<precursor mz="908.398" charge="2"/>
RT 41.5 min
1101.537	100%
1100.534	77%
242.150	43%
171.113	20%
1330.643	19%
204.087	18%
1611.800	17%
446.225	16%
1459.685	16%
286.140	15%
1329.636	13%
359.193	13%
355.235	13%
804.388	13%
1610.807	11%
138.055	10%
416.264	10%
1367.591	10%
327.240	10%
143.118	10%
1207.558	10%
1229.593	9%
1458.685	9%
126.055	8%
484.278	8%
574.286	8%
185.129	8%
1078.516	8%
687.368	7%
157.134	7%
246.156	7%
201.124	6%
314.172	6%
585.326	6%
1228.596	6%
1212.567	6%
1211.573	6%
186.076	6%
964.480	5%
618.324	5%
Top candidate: VADYC[Carbamidomethyl]ENNYIQSPDK [firm]
Chemical formula: C77H114N20O29S
Bonds covered: 10 of 14
Precursor neutral mass: 1814.781 Da
Order taken from the database: V1-A2, N8-Y9, P13-K15
Marked peaks:
1101.537	100% ?
1100.534	77% ?
242.150	43% ?
171.113	20% b2
1330.643	19% ?
204.087	18% ?
1611.800	17% ?
446.225	16% y4
1459.685	16% ?
286.140	15% b3
1329.636	13% ?
359.193	13% y3
355.235	13% ?
804.388	13% ?
1610.807	11% ?
138.055	10% ?
416.264	10% ?
1367.591	10% y11
327.240	10% ?
143.118	10% a2
1207.558	10% y10
1229.593	9% ?
1458.685	9% ?
126.055	8% ?
484.278	8% ?
574.286	8% y5
185.129	8% ?
1078.516	8% y9
687.368	7% y6
157.134	7% ?
246.156	7% ?
201.124	6% ?
314.172	6% ?
585.326	6% ?
1228.596	6% ?
1212.567	6% ?
1211.573	6% ?
186.076	6% ?
964.480	5% y8
618.324	5% ?
Probably co-isolated: AVAIETQPAQGESDAVAR [z=2] - b3 242.150, y2 246.156, b4 355.235, y4 416.264, b5 484.278, b6 585.326, y6 618.324, y8 804.388, y11 1100.534, y12 1228.596, y13 1329.636, y14 1458.685

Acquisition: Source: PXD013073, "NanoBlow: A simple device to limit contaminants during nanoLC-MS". Sample source (organism): Mus musculus. The study tests a simple gas-curtain device (NanoBlow) that keeps contaminant ions out of the mass spectrometer inlet during nanoLC-MS. A mouse brain tryptic digest was injected repeatedly at two peptide loads to follow contaminant build-up and peptide identifications over many injections. Recorded for this sample: material: brain tryptic digest; dose: 100 ng peptide injected. Protein digestion was performed with trypsin. Spectra were acquired by HCD fragmentation; the instrument was Q Exactive.